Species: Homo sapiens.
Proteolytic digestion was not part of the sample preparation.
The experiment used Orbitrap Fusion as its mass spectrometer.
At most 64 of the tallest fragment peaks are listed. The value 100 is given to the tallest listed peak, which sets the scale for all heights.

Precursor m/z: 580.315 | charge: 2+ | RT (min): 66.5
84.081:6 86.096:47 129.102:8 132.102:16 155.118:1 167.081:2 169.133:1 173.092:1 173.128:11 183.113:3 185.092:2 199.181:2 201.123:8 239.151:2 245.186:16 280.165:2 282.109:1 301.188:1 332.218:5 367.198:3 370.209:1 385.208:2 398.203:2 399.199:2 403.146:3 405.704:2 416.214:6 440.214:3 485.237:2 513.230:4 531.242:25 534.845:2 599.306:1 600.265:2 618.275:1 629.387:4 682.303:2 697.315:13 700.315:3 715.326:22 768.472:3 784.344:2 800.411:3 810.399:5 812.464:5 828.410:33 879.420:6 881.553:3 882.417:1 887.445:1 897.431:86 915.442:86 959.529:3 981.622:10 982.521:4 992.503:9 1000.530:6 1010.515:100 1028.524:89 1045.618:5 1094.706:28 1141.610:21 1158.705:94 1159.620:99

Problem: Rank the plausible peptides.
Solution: KTADDPSLSLI
Posterior probability: 99%
Alternative assignments: none

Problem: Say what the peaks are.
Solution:
- y1, 132.102
- y2, 245.186
- y3, 332.218
- y6, 629.387
- b3, 301.188
- b4, 416.214
- b5, 531.242
- b7, 715.326
- b8, 828.410
- b9, 915.442
- b10, 1028.524
- b4-18, 398.203
- b5-18, 513.230
- b7-18, 697.315
- b8-18, 810.399
- b8-18(2+), 405.704
- b9-18, 897.431
- b10-18, 1010.515
- a8, 800.411
- a9, 887.445
- a10, 1000.530
- precursor, 1159.620
- internal PS-18, 167.081
- internal TA, 173.092
- internal SL-28, 173.128
- internal SL-18, 183.113
- internal PS, 185.092
- internal SL, 201.123
- internal PSLS, 385.208
- internal TADD, 403.146
- imm. K-17, 84.081
- imm. L/I, 86.096